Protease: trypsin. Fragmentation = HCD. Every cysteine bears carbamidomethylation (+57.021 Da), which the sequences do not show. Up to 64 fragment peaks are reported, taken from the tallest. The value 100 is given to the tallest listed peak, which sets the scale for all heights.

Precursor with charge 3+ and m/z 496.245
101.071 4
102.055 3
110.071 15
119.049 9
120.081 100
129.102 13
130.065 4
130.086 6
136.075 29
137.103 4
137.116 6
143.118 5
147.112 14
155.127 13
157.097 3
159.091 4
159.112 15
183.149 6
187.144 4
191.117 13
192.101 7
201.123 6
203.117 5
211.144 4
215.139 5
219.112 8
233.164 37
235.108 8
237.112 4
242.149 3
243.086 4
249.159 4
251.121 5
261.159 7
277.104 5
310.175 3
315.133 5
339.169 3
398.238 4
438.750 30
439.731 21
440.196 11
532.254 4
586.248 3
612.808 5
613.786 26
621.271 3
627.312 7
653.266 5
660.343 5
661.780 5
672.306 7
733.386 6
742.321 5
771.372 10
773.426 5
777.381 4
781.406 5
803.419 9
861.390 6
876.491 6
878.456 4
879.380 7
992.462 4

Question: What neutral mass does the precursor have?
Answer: In daltons, 1485.713, from (m/z − 1.00728) × 3.

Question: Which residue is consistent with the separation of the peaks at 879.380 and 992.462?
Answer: The spacing comes out at 113.082. That corresponds to leucine or isoleucine (L/I), residue mass 113.084.

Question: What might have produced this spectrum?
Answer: FIYAIHDETSYK 99%

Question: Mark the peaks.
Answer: 102.055: immonium E; 110.071: immonium H; 120.081: immonium F; 129.102: y1-H2O; 130.086: y1-NH3; 136.075: immonium Y; 147.112: y1; 233.164: a2; 235.108: int. YA; 261.159: b2; 310.175: y2; 440.196: y7++; 532.254: y9++; 613.786: y10++; 742.321: y6; 879.380: y7; 992.462: y8

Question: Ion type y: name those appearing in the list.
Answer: y1, y2, y6, y7, y8, y9 and y10.

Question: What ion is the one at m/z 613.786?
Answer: m/z 613.786 = y10++; the last 10 residues (YAIHDETSYK), charge 2+.

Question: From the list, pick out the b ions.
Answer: b2.

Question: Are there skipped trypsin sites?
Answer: No missed cleavages.